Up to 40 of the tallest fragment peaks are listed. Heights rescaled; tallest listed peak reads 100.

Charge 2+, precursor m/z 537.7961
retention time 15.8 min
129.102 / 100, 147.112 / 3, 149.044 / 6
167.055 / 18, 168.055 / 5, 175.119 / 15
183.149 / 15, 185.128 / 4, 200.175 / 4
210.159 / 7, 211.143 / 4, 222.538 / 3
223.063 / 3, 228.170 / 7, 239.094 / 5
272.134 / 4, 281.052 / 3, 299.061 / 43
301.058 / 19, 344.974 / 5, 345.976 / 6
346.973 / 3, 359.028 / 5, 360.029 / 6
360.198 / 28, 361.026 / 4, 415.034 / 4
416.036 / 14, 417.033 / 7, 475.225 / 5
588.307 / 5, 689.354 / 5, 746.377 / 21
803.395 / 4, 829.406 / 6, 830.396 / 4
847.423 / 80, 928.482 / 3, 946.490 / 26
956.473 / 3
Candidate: KVTGTLDANR (confidence 0.99)
Mass error: -4.9 ppm | Matched intensity: 44% | Bond coverage: 8 of 9 | Organism: Mus musculus
Matched peaks:
129.102 / 100 unknown, 147.112 / 3 unknown, 149.044 / 6 unknown
167.055 / 18 unknown, 168.055 / 5 unknown, 175.119 / 15 y1
183.149 / 15 unknown, 185.128 / 4 unknown, 200.175 / 4 a2
210.159 / 7 b2-18, 211.143 / 4 b2-17, 222.538 / 3 unknown
223.063 / 3 unknown, 228.170 / 7 b2, 239.094 / 5 unknown
272.134 / 4 y2-17, 281.052 / 3 unknown, 299.061 / 43 unknown
301.058 / 19 unknown, 344.974 / 5 unknown, 345.976 / 6 unknown
346.973 / 3 unknown, 359.028 / 5 unknown, 360.029 / 6 unknown
360.198 / 28 y3, 361.026 / 4 unknown, 415.034 / 4 unknown
416.036 / 14 unknown, 417.033 / 7 unknown, 475.225 / 5 y4
588.307 / 5 y5, 689.354 / 5 y6, 746.377 / 21 y7
803.395 / 4 unknown, 829.406 / 6 y8-18, 830.396 / 4 y8-17
847.423 / 80 y8, 928.482 / 3 y9-18, 946.490 / 26 y9
956.473 / 3 unknown

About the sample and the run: The sample under study is from Mus musculus. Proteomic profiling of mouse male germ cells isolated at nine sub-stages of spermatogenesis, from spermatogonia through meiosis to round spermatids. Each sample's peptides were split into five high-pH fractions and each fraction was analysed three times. The sample: material: male germ cells; fraction: fraction 2. Proteolytic enzyme: trypsin. The mass spectrometer used was Q Exactive HF, with HCD as the fragmentation method.